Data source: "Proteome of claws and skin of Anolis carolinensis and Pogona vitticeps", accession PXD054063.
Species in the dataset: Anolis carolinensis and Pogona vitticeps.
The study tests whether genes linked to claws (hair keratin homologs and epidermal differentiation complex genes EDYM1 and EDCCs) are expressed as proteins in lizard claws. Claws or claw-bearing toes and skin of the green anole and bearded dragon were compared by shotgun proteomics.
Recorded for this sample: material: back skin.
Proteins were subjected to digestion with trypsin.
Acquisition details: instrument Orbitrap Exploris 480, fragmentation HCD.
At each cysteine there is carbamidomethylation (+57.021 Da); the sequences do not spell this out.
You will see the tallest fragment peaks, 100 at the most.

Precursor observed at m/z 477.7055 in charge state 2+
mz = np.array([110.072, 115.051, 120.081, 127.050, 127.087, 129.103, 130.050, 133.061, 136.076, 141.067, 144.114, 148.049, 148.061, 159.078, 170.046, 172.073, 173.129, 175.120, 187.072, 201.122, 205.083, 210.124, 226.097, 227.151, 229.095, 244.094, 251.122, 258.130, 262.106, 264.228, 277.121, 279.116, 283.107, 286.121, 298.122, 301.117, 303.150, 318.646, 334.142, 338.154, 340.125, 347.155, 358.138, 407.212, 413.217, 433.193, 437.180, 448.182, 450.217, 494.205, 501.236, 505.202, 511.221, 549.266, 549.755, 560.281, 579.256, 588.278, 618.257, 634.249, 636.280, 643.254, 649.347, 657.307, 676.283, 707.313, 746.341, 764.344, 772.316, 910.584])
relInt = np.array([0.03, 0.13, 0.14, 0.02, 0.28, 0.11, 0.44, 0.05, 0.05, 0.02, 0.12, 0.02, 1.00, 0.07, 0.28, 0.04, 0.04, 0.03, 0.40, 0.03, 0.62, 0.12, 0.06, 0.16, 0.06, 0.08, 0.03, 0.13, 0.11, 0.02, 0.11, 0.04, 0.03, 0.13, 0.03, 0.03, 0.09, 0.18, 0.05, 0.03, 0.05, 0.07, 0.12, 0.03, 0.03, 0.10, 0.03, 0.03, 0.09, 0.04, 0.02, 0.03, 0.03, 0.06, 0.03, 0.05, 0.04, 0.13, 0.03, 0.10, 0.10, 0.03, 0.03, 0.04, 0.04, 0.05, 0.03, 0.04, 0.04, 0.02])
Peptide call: K(+43.01)MFEGGGGE 50%; else (+43.01)-KMFEGGGGE 30%; else something else 20%
Too few site-determining ions to place the modification firmly.
Protein: Troponin I, fast skeletal muscle (TNNI2, A0ABM5F8N1)
Protein positions: 198-206
Marked peaks (top candidate): 148.061: y1 | 205.083: y2 | 262.106: y3 | 303.150: b2 | 450.217: b3 | 579.256: b4 | 636.280: b5 | 318.646: b5^2 | 347.155: b6^2 | 130.050: y1-H2O | 187.072: y2-H2O | 244.094: y3-H2O | 301.117: y4-H2O | 358.138: y5-H2O | 634.249: y7-H2O | 286.121: b2-NH3 | 433.193: b3-NH3 | 676.283: b6-NH3 | 338.154: b6-H2O^2 | 144.114: a1 | 115.051: int GG | 172.073: int GGG | 229.095: int GGGG | 251.122: int MF-CO | 277.121: int FE | 279.116: int MF | 334.142: int FEG | 120.081: immonium F